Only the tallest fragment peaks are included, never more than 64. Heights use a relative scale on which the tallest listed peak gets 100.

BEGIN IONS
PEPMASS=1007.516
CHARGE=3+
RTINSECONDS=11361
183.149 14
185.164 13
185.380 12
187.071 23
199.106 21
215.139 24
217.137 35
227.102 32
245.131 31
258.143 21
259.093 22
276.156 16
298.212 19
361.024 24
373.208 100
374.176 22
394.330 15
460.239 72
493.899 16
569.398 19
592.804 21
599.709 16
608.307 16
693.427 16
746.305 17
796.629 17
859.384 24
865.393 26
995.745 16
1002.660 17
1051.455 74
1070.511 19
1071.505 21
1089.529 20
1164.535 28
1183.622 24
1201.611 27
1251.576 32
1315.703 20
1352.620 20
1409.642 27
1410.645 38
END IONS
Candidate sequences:
1. MLENEEIKTIILALGTSIGEEEFSPEK, probability 99%
PTMs: none
Calculated mass: 3019.5311 Da
Matched intensity: 73%
Cleavages seen: 14 of 26
Protein: DNA gyrase subunit B (gyrB, Q8KAA3)
Location: 469-495
Taxon: Chlorobaculum tepidum
Precursor neutral mass: 3019.526 Da
Marked peaks: 373.208 is y3, 1051.455 is y9, 460.239 is y4, 1410.645 is y13 isotope, 217.137 is a2, 1251.576 is y11, 227.102 is PE internal, 245.131 is b2, 1164.535 is y10, 1201.611 is b10, 1409.642 is y13, 865.393 is y7, 215.139 is TI internal, 859.384 is b7, 187.071 is GE internal, 374.176 is b3, 259.093 is EE internal, 258.143 is y2-H2O, 1071.505 is b9-NH3, 199.106 is PE-CO internal, 1352.620 is y12, 298.212 is ILA internal, 1070.511 is b9-H2O, 746.305 is b6, 276.156 is y2

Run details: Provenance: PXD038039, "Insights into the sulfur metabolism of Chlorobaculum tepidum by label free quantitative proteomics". The sample is from Chlorobaculum tepidum TLS. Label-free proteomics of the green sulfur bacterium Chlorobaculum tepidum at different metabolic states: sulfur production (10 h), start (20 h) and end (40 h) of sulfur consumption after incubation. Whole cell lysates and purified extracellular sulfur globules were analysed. The sample: material: whole cell lysate; time: 20 hours post incubation. The digest was prepared with trypsin. Fragmentation was carried out by HCD.